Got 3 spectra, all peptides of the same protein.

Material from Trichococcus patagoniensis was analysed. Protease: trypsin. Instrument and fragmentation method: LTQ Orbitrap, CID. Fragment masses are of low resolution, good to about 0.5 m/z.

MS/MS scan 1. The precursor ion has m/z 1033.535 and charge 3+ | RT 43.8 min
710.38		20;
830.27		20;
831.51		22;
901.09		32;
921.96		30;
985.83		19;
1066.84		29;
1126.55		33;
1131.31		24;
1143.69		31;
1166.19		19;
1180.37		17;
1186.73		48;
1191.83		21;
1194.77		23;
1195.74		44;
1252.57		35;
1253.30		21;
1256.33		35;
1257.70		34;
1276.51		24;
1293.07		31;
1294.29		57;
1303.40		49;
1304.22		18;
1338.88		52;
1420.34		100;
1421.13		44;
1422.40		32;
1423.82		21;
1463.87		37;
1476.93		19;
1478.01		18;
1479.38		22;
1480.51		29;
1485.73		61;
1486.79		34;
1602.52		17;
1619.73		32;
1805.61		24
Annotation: 830.27 (y8), 901.09 (y9), 1256.33 (y12), 710.38 (y13(2+)), 1619.73 (y15), 1805.61 (y16), 1066.84 (y19(2+)), 1131.31 (y20(2+)), 1194.77 (y21(2+)), 1252.57 (y22(2+)), 1303.40 (y23(2+)), 1338.88 (y24(2+)), 1420.34 (y25(2+)), 1485.73 (y26(2+)), 1180.37 (b10), 1479.38 (b12), 921.96 (b15(2+)), 1602.52 (y15-NH3), 831.51 (b14-H2O(2+) or b14-NH3(2+))
Likeliest peptide: KMYATDQENVLWAEYLNQATALNGVKK (secure)

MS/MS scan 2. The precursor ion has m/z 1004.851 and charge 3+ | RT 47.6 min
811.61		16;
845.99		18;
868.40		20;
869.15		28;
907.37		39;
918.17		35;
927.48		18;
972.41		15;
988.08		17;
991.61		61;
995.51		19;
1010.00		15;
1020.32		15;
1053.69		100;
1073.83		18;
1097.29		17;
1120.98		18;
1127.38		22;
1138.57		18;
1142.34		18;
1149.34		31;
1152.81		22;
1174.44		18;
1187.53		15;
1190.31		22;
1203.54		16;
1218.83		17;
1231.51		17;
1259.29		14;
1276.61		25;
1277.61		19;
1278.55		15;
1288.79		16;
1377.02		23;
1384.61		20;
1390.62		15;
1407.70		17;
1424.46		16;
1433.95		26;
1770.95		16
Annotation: 907.37 (y8), 1020.32 (y9), 1149.34 (y10), 1390.62 (y12), 845.99 (y14(2+)), 1010.00 (y18(2+)), 1073.83 (y19(2+)), 1138.57 (y20(2+)), 1174.44 (y21(2+)), 1377.02 (y24(2+)), 918.17 (y24(3+)), 868.40 (b15(2+)), 1053.69 (b18(2+)), 1097.29 (b19(2+)), 1276.61 (b22(2+)), 1384.61 (b24(2+)), 1433.95 (b25(2+)), 988.08 (b17-H2O(2+)), 1152.81 (b20-H2O(2+))
Likeliest peptide: IFEYLAEKGIASHYLQELSETEQSVK (secure)

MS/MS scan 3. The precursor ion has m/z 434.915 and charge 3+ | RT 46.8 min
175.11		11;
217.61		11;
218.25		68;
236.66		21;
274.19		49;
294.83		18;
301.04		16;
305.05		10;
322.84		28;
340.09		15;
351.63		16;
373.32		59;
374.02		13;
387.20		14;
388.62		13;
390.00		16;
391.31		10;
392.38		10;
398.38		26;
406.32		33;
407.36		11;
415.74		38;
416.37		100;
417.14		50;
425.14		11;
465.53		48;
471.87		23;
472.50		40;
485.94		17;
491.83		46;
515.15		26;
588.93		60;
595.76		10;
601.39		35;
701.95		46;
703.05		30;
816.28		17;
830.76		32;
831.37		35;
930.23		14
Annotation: 175.11 (y1), 274.19 (y2), 373.32 (y3), 472.50 (y4), 236.66 (y4(2+)), 601.39 (y5), 301.04 (y5(2+)), 406.32 (y7(2+)), 351.63 (b6(2+)), 831.37 (b7), 416.37 (b7(2+)), 465.53 (b8(2+)), 515.15 (b9(2+))
Likeliest peptide: VNMFPLEVVVR (secure)

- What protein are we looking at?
  Phosphoribosylaminoimidazole-succinocarboxamide synthase (purC, A0A2T5IIL1).

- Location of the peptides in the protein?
  KMYATDQENVLWAEYLNQATALNGVKK (14-40), IFEYLAEKGIASHYLQELSETEQSVK (57-82), VNMFPLEVVVR (84-94).

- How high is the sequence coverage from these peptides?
  64 of 236 residues, which is 27%.